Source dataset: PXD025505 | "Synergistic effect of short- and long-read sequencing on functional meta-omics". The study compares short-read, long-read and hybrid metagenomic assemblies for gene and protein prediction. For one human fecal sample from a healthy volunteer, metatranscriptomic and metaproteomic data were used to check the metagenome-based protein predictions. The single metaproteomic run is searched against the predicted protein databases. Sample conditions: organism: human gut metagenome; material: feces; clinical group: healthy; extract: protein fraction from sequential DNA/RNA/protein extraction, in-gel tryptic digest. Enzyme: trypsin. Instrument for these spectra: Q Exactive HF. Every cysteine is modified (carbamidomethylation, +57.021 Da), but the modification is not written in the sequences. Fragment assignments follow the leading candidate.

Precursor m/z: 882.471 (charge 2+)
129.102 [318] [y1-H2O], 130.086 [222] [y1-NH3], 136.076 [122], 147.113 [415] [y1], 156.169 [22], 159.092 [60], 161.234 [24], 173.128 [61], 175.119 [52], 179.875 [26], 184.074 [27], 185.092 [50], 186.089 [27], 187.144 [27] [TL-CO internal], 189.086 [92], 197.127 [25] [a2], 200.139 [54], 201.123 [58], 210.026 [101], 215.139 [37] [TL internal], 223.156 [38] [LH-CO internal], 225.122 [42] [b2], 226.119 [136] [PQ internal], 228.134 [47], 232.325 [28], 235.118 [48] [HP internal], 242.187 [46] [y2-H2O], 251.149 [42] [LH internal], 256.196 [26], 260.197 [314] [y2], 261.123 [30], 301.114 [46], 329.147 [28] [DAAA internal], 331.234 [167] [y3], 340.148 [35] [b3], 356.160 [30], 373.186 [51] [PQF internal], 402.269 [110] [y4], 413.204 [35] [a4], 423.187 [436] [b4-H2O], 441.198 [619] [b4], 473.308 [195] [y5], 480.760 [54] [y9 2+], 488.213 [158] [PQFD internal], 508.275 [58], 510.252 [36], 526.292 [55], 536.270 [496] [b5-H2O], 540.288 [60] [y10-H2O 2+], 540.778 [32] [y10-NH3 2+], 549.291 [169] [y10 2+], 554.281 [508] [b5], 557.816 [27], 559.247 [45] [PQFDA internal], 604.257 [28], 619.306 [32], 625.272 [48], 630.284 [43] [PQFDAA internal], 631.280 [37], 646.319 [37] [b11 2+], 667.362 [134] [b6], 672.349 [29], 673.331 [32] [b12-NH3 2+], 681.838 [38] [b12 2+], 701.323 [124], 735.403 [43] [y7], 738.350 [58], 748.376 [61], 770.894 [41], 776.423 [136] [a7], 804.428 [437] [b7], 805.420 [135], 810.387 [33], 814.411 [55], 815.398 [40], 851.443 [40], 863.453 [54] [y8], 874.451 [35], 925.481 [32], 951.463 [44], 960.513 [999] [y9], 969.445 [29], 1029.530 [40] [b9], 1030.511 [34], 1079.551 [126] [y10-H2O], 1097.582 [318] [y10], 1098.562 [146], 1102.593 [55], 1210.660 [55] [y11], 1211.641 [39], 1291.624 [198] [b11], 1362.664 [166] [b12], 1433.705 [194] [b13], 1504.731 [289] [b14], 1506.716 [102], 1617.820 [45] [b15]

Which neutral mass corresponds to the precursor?
Multiplying (m/z − 1.00728) by 2 gives a neutral mass of 1762.927 Da.

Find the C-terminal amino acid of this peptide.
Lysine (K).

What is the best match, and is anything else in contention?
(pyro)-QLDTLLHPQFDAAALK 99%

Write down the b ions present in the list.
b2, b3, b4, b5, b6, b7, b9, b11, b12, b13, b14 and b15.

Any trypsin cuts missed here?
No missed sites.